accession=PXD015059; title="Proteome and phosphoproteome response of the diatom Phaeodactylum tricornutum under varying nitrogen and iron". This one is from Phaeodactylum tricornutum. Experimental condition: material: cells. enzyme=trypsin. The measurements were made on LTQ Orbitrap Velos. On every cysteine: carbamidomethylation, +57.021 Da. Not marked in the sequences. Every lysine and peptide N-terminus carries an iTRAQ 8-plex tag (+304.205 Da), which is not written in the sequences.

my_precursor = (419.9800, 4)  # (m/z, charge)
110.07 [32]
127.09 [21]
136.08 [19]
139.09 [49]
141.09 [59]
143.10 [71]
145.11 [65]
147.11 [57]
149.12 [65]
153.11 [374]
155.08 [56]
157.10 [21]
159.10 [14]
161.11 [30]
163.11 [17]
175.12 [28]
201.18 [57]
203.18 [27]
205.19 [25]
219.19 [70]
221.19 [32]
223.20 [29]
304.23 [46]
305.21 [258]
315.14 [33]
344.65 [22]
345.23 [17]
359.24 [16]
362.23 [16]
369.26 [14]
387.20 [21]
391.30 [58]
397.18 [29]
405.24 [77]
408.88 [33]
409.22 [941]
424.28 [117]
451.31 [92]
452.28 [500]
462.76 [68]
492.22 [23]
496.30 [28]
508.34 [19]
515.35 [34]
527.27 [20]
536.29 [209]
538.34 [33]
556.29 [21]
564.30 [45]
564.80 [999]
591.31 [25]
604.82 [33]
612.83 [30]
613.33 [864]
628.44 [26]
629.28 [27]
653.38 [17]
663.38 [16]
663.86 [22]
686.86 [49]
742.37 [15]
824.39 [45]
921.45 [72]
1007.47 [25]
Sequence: FPGFDRDSK (very likely)
Modified residues: only the fixed ones | Chemical formula: C62[13C]14H117N19[15N]2O21 | Monoisotopic mass: 1675.9143 Da | Intensity explained: 68% | Cleavages seen: 8 of 8 | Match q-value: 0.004 | Protein match: Large ribosomal subunit protein uL18 C-terminal eukaryotes domain-containing protein (PTTT1_LOCUS2792, A0A8J9RYD6) | Position in protein: 188-196 | Residues whose order the peaks leave open: none
Fragment annotation:
451.31,y1
538.34,y2
653.38,y3
405.24,y4++
462.76,y5++
536.29,y6++
564.80,y7++
613.33,y8++
409.22,y8+++
452.28,b1
604.82,y8-NH3++
424.28,a1
127.09,PG-CO internal
155.08,PG internal
305.21,tag ion